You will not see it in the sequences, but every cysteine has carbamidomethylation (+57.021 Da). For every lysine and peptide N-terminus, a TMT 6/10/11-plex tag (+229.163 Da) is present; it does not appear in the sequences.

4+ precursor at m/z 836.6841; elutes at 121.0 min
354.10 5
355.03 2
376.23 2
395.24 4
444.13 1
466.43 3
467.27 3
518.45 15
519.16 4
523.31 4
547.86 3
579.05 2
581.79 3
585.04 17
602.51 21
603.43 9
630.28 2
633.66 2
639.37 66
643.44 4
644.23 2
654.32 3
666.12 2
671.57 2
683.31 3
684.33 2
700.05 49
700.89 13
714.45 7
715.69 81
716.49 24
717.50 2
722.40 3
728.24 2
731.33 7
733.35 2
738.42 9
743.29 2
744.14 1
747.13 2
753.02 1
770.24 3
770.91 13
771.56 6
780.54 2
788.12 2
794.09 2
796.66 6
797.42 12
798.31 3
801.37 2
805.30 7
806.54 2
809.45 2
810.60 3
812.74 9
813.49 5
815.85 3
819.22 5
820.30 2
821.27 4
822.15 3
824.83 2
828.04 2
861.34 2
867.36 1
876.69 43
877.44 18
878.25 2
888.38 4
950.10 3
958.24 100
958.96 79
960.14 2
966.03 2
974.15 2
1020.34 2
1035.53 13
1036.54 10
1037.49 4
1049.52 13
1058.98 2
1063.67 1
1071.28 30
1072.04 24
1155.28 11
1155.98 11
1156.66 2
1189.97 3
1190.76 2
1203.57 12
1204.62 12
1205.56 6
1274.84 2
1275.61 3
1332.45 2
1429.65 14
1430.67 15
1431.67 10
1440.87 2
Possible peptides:
1) SFREPAPAEALPQQYPEPAPAALCGPPPR: 0.99
PTMs: only the fixed ones; Molecular formula: C148[13C]4H232N39[15N]O43S; Bond coverage: 11 of 28; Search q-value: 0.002; Protein match: Interferon regulatory factor 2-binding protein 1 (IRF2BP1, Q8IU81); Residues: 340-368; Taxon: Homo sapiens; Measured neutral mass: 3342.707 Da
Ions assigned: {"y4": 466.43, "y10²⁺": 518.45, "y5": 523.31, "y12²⁺ or b3-H2O": 602.51, "y6": 683.31, "b11²⁺": 700.05, "y14²⁺": 715.69, "b4-H2O": 731.33, "b13²⁺": 812.74, "b14²⁺": 876.69, "b15²⁺": 958.24, "y10": 1035.53, "y10 isotope": 1036.54, "b17²⁺": 1071.28, "b19²⁺": 1155.28, "y12": 1203.57, "b22²⁺": 1274.84, "y14": 1429.65, "b25-H2O²⁺": 1430.67, "y27²⁺": 1440.87}

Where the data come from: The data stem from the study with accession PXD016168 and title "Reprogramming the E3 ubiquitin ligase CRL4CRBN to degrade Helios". The sample derives from Homo sapiens. Conditions of this sample: run type: fraction series; strain: Jurkat; material: cells; health: T-cell acute lymphoblastic leukemia cell line; time: 4 hours; tmt channels: vehicle (DMSO) x3, ALV1 1 µM, ALV2 1 µM; fraction: 6. The protease used was trypsin. Fragmentation: CID; instrument: Orbitrap Fusion Lumos. Fragment m/z values are accurate only to about 0.5.